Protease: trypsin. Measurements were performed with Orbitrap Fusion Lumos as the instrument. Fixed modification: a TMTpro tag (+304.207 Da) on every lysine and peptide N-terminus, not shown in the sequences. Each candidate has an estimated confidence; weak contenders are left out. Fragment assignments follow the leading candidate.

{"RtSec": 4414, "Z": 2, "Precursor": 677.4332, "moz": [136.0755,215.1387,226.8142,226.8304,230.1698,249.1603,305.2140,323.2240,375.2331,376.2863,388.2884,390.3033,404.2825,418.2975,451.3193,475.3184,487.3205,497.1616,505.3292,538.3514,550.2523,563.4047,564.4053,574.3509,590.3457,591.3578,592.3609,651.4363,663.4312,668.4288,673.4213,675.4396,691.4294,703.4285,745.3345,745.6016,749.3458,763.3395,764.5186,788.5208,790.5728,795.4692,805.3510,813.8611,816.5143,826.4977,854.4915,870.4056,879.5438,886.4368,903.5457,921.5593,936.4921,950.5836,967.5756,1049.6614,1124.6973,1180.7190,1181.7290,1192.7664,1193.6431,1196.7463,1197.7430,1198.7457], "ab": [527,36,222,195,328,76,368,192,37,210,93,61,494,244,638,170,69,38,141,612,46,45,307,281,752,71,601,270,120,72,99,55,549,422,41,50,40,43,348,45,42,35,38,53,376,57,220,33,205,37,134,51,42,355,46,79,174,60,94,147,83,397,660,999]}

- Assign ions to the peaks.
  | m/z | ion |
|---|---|
| 305.21 | intact tag |
| 376.29 | a1 |
| 404.28 | b1 |
| 451.32 | y1 |
| 475.32 | b2 |
| 538.35 | y2 |
| 590.35 | b3 |
| 651.44 | y3 |
| 668.43 | p-H2O^2 |
| 675.44 | a4 |
| 703.43 | b4 |
| 764.52 | y4 |
| 788.52 | a5 |
| 816.51 | b5 |
| 879.54 | y5 |
| 903.55 | b6 |
| 950.58 | y6 |

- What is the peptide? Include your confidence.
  {"VADLLSK": "99%"}

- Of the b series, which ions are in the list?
  b1, b2, b3, b4, b5 and b6.

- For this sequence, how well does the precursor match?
  The calculated m/z is 677.4335, so the error is -0.4 ppm.

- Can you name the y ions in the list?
  y1, y2, y3, y4, y5 and y6.

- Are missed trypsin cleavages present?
  It has none.